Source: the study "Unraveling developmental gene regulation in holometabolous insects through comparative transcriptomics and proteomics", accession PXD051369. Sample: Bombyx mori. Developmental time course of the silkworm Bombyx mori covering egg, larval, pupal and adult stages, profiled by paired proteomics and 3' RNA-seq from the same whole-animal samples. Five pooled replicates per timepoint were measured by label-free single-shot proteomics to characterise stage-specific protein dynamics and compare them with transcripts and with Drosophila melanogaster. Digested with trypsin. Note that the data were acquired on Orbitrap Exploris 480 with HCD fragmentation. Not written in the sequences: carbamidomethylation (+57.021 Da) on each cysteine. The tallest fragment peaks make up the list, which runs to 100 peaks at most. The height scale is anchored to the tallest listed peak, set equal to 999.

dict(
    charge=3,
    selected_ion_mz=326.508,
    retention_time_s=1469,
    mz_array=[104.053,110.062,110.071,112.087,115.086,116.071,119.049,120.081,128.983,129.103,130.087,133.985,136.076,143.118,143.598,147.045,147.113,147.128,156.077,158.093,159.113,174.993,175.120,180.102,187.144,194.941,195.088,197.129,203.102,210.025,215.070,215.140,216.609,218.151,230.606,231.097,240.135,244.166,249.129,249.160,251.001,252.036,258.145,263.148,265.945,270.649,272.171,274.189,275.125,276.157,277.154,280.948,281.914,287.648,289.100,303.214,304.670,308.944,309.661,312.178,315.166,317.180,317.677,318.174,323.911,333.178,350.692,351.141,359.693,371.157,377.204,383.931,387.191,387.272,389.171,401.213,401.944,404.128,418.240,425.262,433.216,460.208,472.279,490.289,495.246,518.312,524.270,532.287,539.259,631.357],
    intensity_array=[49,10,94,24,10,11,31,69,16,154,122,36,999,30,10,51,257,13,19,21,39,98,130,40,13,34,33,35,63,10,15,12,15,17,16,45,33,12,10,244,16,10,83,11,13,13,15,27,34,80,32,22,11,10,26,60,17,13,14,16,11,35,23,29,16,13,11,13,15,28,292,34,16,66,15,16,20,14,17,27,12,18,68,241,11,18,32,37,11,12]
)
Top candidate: HHNAMLVR
Conf.: 0.90
PTMs: none; Chemical formula: C41H68N16O10S; Calculated monoisotopic mass: 976.5025 Da; Intensity explained: 12%; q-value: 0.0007; Measured neutral mass: 976.502 Da; Residues the ladder does not order: none
Fragment matches: 175.120: y(1), 274.189: y(2), 387.272: y(3), 518.312: y(4), 275.125: b(2), 389.171: b(3), 195.088: b(3)^2, 460.208: b(4), 230.606: b(4)^2, 158.093: y(1)-NH3, 371.157: b(3)-H2O, 104.053: imm(M), 110.071: imm(H), 112.087: imm(R-NH3)